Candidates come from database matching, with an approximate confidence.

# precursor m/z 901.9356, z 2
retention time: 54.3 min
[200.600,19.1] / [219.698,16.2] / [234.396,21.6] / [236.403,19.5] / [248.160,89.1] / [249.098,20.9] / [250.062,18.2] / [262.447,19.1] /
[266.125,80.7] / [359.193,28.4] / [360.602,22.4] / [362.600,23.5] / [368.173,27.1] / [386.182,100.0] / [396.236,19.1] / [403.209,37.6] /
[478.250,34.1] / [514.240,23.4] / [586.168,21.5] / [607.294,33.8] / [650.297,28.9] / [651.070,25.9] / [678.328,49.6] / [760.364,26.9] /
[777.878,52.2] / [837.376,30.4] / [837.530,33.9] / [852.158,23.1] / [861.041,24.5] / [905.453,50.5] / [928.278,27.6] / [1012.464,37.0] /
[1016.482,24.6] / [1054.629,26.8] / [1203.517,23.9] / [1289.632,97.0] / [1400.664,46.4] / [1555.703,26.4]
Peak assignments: y2 +TK at 248.160, y4 +TE at 478.250, y5 +E at 607.294, y6 +A at 678.328, y9 +GGI at 905.453, y14 at 1289.632, y16++ +HQ at 777.878, b3 +TFH at 386.182, b4 +Q at 514.240, b11 at 1012.464, b16 at 1555.703, y3-H2O at 359.193, y10-NH3 at 1016.482, y15-NH3 at 1400.664, b3-H2O at 368.173, HQ internal at 266.125
Top hit: TFHQGGAAQGGIAETETK 0.99
Mods: none
Error: -1.6 ppm
Cleavages seen: 9 of 17
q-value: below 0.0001
Taxon: Chlorobaculum tepidum

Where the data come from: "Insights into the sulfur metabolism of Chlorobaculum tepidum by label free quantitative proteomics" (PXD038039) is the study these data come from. The specimen is from Chlorobaculum tepidum TLS. The sample: material: whole cell lysate; time: 20 hours post incubation. Peptides were generated by digestion with trypsin. The data were collected using HCD fragmentation.